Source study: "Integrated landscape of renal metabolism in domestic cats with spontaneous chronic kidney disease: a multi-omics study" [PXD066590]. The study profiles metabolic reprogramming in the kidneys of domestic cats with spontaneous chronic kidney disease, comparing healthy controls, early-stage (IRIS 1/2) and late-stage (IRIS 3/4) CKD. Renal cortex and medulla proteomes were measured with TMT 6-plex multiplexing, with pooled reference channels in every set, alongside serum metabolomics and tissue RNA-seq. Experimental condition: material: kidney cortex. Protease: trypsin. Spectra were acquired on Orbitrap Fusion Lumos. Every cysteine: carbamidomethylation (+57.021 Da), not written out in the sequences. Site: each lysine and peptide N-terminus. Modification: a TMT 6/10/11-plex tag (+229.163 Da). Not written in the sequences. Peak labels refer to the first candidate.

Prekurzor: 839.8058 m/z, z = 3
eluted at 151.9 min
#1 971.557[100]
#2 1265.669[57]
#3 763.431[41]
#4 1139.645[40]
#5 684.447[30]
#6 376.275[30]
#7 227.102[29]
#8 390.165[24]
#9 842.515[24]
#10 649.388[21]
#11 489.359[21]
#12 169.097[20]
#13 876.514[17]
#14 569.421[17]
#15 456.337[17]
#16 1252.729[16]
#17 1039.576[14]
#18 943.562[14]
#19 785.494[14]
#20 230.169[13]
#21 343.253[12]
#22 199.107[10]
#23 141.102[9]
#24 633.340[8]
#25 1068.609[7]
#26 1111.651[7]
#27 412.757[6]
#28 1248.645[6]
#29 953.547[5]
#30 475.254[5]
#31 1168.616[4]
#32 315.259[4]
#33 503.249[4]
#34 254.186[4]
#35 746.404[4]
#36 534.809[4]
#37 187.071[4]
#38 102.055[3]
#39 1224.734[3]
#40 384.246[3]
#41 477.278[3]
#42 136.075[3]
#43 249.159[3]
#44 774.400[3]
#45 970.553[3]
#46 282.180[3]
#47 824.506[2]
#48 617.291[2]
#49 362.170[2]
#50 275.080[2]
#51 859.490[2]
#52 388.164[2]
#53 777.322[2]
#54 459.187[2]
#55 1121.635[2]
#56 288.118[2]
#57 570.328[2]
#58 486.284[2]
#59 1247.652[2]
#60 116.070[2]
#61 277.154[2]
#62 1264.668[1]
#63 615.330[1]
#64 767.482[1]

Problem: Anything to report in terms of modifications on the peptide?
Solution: No, there is none to report.

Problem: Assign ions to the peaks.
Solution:
376.275,y(1) +K
489.359,y(2) +L
649.388,y(3) +C
763.431,y(4) +N
876.514,y(5) +I
1039.576,y(6) +Y
1168.616,y(7) +E
1265.669,y(8) +P
633.340,y(8) 2+
343.253,b(1) +I
456.337,b(2) +L
569.421,b(3) +I
684.447,b(4) +D
785.494,b(5) +T
842.515,b(6) +G
971.557,b(7) +E
1068.609,b(8) +P
1139.645,b(9) +A
1252.729,b(10) +I
746.404,y(4)-NH3
859.490,y(5)-NH3
1247.652,y(8)-H2O
1248.645,y(8)-NH3
767.482,b(5)-H2O
824.506,b(6)-H2O
953.547,b(7)-H2O
1121.635,b(9)-H2O
315.259,a(1)
943.562,a(7)
1111.651,a(9)
1224.734,a(10)
141.102,PA-CO internal
169.097,PA internal
187.071,GE internal
199.107,EP-CO internal
227.102,EP internal
249.159,YI-CO internal
275.080,NC internal
277.154,YI internal
282.180,PAI internal
288.118,TGE internal
388.164,INC internal
390.165,PEY internal
503.249,IPEY internal
617.291,PEYIN internal
777.322,PEYINC internal
102.055,Imm-E
136.075,Imm-Y
230.169,cleaved tag

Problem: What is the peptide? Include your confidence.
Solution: ILIDTGEPAIPEYINCLK
Posterior probability: 0.99
Close rivals: n/a

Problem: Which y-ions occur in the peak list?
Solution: y1, y2, y3, y4, y5, y6, y7 and y8.

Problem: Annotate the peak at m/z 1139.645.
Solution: m/z 1139.645, ion b(9), the first 9 residues (ILIDTGEPA), charge 1+.

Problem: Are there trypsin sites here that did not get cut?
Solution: It has none.